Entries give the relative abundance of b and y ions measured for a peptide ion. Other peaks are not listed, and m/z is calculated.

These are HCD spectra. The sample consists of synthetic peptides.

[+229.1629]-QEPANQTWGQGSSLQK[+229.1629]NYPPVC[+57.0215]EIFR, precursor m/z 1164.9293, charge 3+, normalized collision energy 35
120.08 3 Imm-F
175.12 26 y(1)
322.19 7 y(2)
358.23 31 b(1)
435.27 10 y(3)
487.27 64 b(2)
564.31 5 y(4)
655.36 10 b(4)
724.34 14 y(5)
769.40 14 b(5)
826.45 9 y(11)++
890.47 9 y(12)++
897.46 17 b(6)
920.47 19 y(7)
947.02 5 y(13)++
998.51 18 b(7)
1017.52 100 y(8)
1062.56 10 y(16)++
1100.08 10 b(16)++
1126.59 7 y(17)++
1155.10 9 y(18)++
1157.10 20 b(17)++
1180.58 16 y(9)
1184.59 9 b(8)
1238.63 24 b(18)++
1241.61 10 b(9)
1248.14 8 y(19)++
1294.62 23 y(10)
1298.66 10 y(20)++
1362.69 8 y(21)++
1369.67 9 b(10)
1419.71 7 y(22)++
1503.76 15 y(24)++

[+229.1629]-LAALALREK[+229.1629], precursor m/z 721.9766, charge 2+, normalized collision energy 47
343.25 87 b(1)
376.28 49 y(1)
414.29 93 b(2)
469.82 2 b(7)++
485.33 100 b(3)
505.32 32 y(2)
598.41 59 b(4)
661.42 5 y(3)
669.45 46 b(5)
774.50 4 y(4)
782.53 16 b(6)
845.54 8 y(5)
938.63 3 b(7)
958.62 4 y(6)
1029.66 7 y(7)
1100.70 14 y(8)

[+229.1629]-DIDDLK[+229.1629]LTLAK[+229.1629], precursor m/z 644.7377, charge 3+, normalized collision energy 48
345.20 97 b(1)
376.28 54 y(1)
447.31 40 y(2)
458.28 19 b(2)
560.40 20 y(3)
573.31 49 b(3)
579.84 18 b(6)++
636.38 6 b(7)++
661.44 25 y(4)
686.91 5 b(8)++
688.34 100 b(4)
774.53 14 y(5)
801.42 17 b(5)

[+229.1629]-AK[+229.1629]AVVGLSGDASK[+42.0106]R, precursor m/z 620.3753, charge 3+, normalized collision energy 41
175.12 59 y(1)
301.21 19 b(1)
329.74 29 b(2)++
345.22 7 y(2)
365.25 95 b(3)++
414.79 100 b(4)++
432.26 8 y(3)
464.32 37 b(5)++
492.83 63 b(6)++
503.29 100 y(4)
549.38 18 b(7)++
592.89 8 b(8)++
618.32 5 y(5)
621.40 4 b(9)++
658.47 7 b(2)
675.34 12 y(6)
678.92 41 b(10)++
714.43 5 b(11)++
729.50 10 b(3)
757.95 3 b(12)++
762.37 24 y(7)
779.96 3 y(13)++
828.57 8 b(4)
843.00 3 b(13)++
875.46 6 y(8)
927.64 4 b(5)
932.48 28 y(9)
984.66 5 b(6)
1031.55 21 y(10)
1130.62 8 y(11)
1201.65 9 y(12)

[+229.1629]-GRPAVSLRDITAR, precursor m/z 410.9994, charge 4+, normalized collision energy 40
175.12 100 y(1)
222.15 32 b(2)++
246.16 23 y(2)
270.68 2 b(3)++
287.19 19 b(1)
306.19 13 b(4)++
344.20 1 y(9)+++
347.20 51 y(3)
355.73 12 b(5)++
356.23 12 b(8)+++
366.21 2 y(6)++
394.57 37 b(9)+++
399.25 43 b(6)++
400.23 6 y(11)+++
422.75 5 y(7)++
432.26 2 b(10)+++
443.29 5 b(2)
455.79 14 b(7)++
460.29 50 y(4)
465.95 5 b(11)+++
466.27 31 y(8)++
489.63 1 b(12)+++
515.80 25 y(9)++
533.84 3 b(8)++
551.32 25 y(10)++
575.31 37 y(5)
591.35 7 b(9)++
599.85 33 y(11)++
611.38 3 b(4)
698.42 2 b(11)++
710.45 1 b(5)
797.48 4 b(6)
910.57 3 b(7)